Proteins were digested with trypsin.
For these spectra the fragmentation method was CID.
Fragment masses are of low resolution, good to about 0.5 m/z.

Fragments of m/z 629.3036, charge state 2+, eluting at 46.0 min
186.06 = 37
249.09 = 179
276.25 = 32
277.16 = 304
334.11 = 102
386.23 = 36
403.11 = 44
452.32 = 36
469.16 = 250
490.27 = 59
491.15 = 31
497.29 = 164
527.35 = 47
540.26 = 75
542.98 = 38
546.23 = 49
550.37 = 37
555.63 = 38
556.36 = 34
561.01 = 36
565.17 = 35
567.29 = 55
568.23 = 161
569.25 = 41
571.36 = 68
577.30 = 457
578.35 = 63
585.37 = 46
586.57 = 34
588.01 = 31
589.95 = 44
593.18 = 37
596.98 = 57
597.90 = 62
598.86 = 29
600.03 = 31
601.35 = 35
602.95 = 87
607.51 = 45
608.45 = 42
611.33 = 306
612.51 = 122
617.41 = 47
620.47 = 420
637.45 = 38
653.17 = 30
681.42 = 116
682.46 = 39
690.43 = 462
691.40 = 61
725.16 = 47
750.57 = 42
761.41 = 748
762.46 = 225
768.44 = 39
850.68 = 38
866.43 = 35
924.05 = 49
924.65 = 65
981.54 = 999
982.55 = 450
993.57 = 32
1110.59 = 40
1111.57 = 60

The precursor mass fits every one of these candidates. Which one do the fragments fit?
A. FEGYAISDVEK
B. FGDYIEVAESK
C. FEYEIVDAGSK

Candidate A.

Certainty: 99%
Annotation:
- 276.25: y2
- 490.27: y4
- 577.30: y5
- 690.43: y6
- 761.41: y7
- 924.65: y8
- 981.54: y9
- 1110.59: y10
- 277.16: b2
- 334.11: b3
- 497.29: b4
- 568.23: b5
- 681.42: b6
- 768.44: b7
- 1111.57: b10
- 550.37: b5-H2O
- 249.09: a2
- 469.16: a4
- 540.26: a5
- 620.47: p-H2O²⁺
- 569.25: b5+i
- 578.35: y5+i
- 682.46: b6+i
- 691.40: y6+i
- 762.46: y7+i